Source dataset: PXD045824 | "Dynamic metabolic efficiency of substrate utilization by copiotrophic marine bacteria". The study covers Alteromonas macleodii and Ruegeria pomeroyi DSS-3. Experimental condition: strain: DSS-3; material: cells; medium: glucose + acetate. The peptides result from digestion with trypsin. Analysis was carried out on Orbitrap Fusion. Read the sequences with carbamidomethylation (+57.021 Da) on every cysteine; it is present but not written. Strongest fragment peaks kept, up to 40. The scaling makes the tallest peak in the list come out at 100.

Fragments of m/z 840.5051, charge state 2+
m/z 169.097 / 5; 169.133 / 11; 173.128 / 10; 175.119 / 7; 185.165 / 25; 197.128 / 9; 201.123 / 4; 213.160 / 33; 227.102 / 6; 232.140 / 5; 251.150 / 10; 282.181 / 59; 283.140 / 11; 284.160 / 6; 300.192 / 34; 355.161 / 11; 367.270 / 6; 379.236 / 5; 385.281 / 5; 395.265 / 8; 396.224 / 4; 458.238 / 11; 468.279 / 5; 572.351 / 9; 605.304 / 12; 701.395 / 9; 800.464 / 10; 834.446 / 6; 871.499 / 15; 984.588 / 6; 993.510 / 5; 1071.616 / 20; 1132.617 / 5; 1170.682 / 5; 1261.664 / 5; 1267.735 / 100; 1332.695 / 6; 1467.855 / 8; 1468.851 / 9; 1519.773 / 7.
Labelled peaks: y1 175.119, y5 572.351, y6 701.395, y7 800.464, y8 871.499, y9 984.588, y10 1071.616, y11 1170.682, y12 1267.735, y14 1467.855, b2 213.160, b3 300.192, b3-H2O 282.181, b4-H2O 395.265, a2 185.165, int PV-CO 169.133, int SI-CO 173.128, int PV 197.128, int SI 201.123, int PVS 284.160, int PVSLA 468.279, y14 iso1 1468.851
Putative IDs:
1) LVSIPVSLAVEAVLNR 99%
Mods: none; Monoisotopic mass: 1678.9982 Da; Bond coverage: 11 of 15; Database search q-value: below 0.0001; Source protein: Saccharopine dehydrogenase, putative (SPO3309, Q5LNA3); Protein positions: 328-343; Species: Ruegeria pomeroyi; Observed mass: 1678.996 Da; Stretches of unproven order: L1-V2, A12-N15
Further peaks fit a co-eluting peptide: LHPEQPDSFAFTPANLAWAEAQVTKFPEGR/4 at m/z 839.42, with y2 232.140, b2 251.150, y4 458.238, b5 605.304, y7 834.446, y10 1132.617, y12 1332.695